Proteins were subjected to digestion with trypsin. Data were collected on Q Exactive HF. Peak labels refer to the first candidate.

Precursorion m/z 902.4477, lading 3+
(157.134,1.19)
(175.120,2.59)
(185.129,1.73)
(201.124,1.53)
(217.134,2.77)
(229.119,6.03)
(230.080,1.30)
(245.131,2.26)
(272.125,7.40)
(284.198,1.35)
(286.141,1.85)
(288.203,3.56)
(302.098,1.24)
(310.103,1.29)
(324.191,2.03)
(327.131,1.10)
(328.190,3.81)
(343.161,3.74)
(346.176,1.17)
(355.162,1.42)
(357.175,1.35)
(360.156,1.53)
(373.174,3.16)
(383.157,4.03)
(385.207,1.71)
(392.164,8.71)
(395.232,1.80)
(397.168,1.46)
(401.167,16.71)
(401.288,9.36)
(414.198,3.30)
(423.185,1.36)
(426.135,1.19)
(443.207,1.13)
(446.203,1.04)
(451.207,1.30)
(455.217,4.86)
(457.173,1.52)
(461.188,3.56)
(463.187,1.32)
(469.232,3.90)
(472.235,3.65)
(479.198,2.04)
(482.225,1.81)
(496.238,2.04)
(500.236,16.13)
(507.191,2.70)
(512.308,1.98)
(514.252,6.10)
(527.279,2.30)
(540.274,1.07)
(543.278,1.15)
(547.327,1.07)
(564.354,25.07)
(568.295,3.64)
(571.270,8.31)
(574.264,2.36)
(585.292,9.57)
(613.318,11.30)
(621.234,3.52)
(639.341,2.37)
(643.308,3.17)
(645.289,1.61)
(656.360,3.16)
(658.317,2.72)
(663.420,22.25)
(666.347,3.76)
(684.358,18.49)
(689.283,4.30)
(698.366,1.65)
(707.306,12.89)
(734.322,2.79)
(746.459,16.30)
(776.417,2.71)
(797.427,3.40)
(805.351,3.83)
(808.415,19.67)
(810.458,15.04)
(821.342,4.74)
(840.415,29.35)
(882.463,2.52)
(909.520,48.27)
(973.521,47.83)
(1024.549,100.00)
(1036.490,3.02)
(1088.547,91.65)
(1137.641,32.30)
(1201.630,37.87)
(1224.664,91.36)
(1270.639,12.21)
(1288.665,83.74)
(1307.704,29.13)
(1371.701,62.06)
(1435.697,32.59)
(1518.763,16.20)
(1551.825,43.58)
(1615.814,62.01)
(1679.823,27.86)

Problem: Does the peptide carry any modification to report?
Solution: Yes, the peptide is modified: oxidation on M13 and oxidation on M18.

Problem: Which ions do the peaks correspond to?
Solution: internal LA-CO (157.13) | y_1 (175.12) | internal LA (185.13) | internal SL (201.12) | internal PF-CO (217.13) | internal VE (229.12) | internal ND (230.08) | internal PF (245.13) | b_3 (272.13) | internal VLA (284.20) | y_2 (288.20) | internal NDP (327.13) | internal VEV (328.19) | internal IND (343.16) | internal DPF (360.16) | a_4 (373.17) | b_4-H2O (383.16) | internal PFM[+15.9949] (392.16) | b_4 (401.17) | y_3 (401.29) | internal AIND (414.20) | internal DYM[+15.9949] (426.14) | internal M[+15.9949]SLD (463.19) | internal PFM[+15.9949]S (479.20) | b_5-H2O (482.23) | b_5 (500.24) | internal DPFM[+15.9949] (507.19) | y_4-NH3 (547.33) | y_4 (564.35) | b_6 (613.32) | a_7 (656.36) | y_5 (663.42) | b_7-H2O (666.35) | b_7 (684.36) | internal PFM[+15.9949]SLD (707.31) | y_6-CH4SO (746.46) | y_13-CH4SO^2+ (808.42) | y_6 (810.46) | y_13^2+ (840.42) | y_7-CH4SO (909.52) | y_7 (973.52) | y_8-CH4SO (1024.55) | y_8 (1088.55) | y_9 (1201.63) | y_10-CH4SO (1224.66) | b_12 (1270.64) | y_10 (1288.67) | y_11-CH4SO (1371.70) | y_11 (1435.70) | y_12-CH4SO (1518.76) | y_13-CH4SO (1615.81) | y_13 (1679.82)

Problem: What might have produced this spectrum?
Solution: GDVEVLAINDPFM[+15.9949]SLDYM[+15.9949]VYLLR
Assignment confidence: 0.99

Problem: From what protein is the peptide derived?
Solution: Glyceraldehyde-3-phosphate dehydrogenase (TGVEG_289690, A0A125YJ41, Toxoplasma gondii), residues 174 to 196; number of other genes with the same peptide: 1.

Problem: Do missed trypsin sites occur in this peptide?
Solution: Zero.

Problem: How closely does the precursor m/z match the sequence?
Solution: m/z calculated: 902.4449. Resulting error: +3.1 ppm.